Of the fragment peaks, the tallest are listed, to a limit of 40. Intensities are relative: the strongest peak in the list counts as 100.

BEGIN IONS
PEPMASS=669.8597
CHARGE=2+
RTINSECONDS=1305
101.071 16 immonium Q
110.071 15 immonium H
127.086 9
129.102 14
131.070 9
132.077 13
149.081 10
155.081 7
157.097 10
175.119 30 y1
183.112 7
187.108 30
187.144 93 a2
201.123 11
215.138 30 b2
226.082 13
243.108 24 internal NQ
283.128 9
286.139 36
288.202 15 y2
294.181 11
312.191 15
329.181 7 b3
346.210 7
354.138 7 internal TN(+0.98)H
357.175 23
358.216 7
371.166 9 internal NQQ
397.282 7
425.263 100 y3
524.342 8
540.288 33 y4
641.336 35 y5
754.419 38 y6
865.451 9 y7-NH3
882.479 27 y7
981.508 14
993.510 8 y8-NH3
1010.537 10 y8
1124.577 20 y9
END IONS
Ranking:
#1 TLNQQLTN(+0.98)HIR, firm
Formula: C56H95N19O19; Monoisotopic mass: 1337.7052 Da; Error: -0.2 ppm; Share of listed intensity explained: 66%; Backbone bonds with an ion: 9 of 10; Source protein: Dynamin-2 (DNM2, P50570); Residues: 280-290; Stretches of unproven order: T1-L2

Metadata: The specimen is from Homo sapiens. Sample details: run type: fraction series; strain: MHCC97H; material: cells; health: hepatocellular carcinoma; method: Q Exactive, data-dependent LC-MS/MS. How were the ions fragmented? By HCD.